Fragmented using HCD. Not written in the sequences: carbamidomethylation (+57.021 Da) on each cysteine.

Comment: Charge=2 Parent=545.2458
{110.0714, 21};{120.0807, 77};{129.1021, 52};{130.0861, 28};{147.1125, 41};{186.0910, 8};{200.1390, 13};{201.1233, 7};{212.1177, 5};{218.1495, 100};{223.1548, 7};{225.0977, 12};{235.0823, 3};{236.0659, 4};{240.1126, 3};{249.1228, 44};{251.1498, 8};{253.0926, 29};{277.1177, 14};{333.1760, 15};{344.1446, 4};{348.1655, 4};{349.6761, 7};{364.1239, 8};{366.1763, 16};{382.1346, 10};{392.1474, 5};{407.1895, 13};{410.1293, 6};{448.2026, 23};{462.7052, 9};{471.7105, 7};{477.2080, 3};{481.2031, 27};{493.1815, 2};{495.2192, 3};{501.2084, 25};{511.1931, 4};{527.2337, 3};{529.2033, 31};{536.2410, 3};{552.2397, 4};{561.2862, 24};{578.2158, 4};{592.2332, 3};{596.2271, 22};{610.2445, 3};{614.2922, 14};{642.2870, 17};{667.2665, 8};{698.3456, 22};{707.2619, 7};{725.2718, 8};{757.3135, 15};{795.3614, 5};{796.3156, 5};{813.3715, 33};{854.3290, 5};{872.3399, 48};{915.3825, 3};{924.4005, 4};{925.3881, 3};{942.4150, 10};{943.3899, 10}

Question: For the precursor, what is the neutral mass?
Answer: Applying (m/z − 1.00728) × 2 yields 1088.477 Da.

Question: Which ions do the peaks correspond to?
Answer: 147.11: y1 +K, 218.15: y2 +A, 333.18: y3 +D, 448.20: y4 +D, 561.29: y5 +I, 698.35: y6 +H, 349.68: y6++, 813.37: y7 +D, 407.19: y7++, 942.42: y8 +E, 471.71: y8++, 277.12: b2 +FE, 392.15: b3 +D, 529.20: b4 +H, 642.29: b5 +I, 757.31: b6 +D, 872.34: b7 +D, 129.10: y1-H2O, 130.09: y1-NH3, 200.14: y2-H2O, 201.12: y2-NH3, 795.36: y7-H2O, 924.40: y8-H2O, 925.39: y8-NH3, 462.71: y8-H2O++, 511.19: b4-H2O, 854.33: b7-H2O, 249.12: a2, 501.21: a4, 614.29: a5, 536.24: p-H2O++, 223.15: int. HI-CO, 225.10: int. DH-CO, 251.15: int. HI, 253.09: int. DH, 344.14: int. IDD, 364.12: int. EDH-H2O, 366.18: int. DHI, 382.13: int. EDH, 481.20: int. DHID, 495.22: int. EDHI, 110.07: H immonium, 120.08: F immonium

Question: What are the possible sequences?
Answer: FEDHIDDAK
Probability: 0.99
Not ruled out: nothing close

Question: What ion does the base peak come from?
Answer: m/z 218.1495 is identified as y2, representing the last 2 residues (AK), charge 1+.

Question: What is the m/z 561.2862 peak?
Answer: Identity of m/z 561.2862: y5 - the last 5 residues (IDDAK), charge 1+.